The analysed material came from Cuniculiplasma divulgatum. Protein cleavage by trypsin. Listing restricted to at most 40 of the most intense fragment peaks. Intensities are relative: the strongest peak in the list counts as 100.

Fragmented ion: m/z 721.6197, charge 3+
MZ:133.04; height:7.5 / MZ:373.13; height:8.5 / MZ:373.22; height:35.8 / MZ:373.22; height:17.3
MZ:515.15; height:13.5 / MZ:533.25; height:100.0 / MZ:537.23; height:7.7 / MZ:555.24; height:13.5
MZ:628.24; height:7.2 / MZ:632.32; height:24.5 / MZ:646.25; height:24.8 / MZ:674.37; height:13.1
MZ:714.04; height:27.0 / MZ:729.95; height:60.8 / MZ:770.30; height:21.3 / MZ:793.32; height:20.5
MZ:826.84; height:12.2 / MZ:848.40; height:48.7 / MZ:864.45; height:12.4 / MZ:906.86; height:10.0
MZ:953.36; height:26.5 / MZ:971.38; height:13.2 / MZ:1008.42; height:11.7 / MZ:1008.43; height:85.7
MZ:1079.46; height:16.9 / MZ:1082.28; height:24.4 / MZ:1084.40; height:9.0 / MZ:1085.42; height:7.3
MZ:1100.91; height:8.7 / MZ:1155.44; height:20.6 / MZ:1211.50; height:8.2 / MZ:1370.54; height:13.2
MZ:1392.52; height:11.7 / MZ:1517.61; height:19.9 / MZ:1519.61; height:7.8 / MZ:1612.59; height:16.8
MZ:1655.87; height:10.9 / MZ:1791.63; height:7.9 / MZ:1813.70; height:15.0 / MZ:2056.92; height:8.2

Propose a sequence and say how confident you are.
ENEC(cam)IFC(cam)MAC(cam)ESVC(cam)PTR [almost certain, 99%]

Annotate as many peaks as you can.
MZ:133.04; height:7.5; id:? / MZ:373.13; height:8.5; id:b3 / MZ:373.22; height:35.8; id:? / MZ:373.22; height:17.3; id:y3
MZ:515.15; height:13.5; id:b4-H2O / MZ:533.25; height:100.0; id:y4 / MZ:537.23; height:7.7; id:? / MZ:555.24; height:13.5; id:?
MZ:628.24; height:7.2; id:b5-H2O / MZ:632.32; height:24.5; id:y5 / MZ:646.25; height:24.8; id:b5 / MZ:674.37; height:13.1; id:?
MZ:714.04; height:27.0; id:? / MZ:729.95; height:60.8; id:? / MZ:770.30; height:21.3; id:? / MZ:793.32; height:20.5; id:b6
MZ:826.84; height:12.2; id:? / MZ:848.40; height:48.7; id:y7 / MZ:864.45; height:12.4; id:? / MZ:906.86; height:10.0; id:?
MZ:953.36; height:26.5; id:b7 / MZ:971.38; height:13.2; id:? / MZ:1008.42; height:11.7; id:y8 / MZ:1008.43; height:85.7; id:?
MZ:1079.46; height:16.9; id:y9 / MZ:1082.28; height:24.4; id:? / MZ:1084.40; height:9.0; id:b8 / MZ:1085.42; height:7.3; id:?
MZ:1100.91; height:8.7; id:? / MZ:1155.44; height:20.6; id:b9 / MZ:1211.50; height:8.2; id:? / MZ:1370.54; height:13.2; id:y11
MZ:1392.52; height:11.7; id:? / MZ:1517.61; height:19.9; id:y12 / MZ:1519.61; height:7.8; id:? / MZ:1612.59; height:16.8; id:b13-H2O
MZ:1655.87; height:10.9; id:? / MZ:1791.63; height:7.9; id:? / MZ:1813.70; height:15.0; id:? / MZ:2056.92; height:8.2; id:?

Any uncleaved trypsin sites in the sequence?
The peptide contains none.

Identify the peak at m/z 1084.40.
What appears at m/z 1084.40 is b8, namely the first 8 residues (ENECIFCM), charge 1+.

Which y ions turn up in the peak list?
y3, y4, y5, y7, y8, y9, y11 and y12.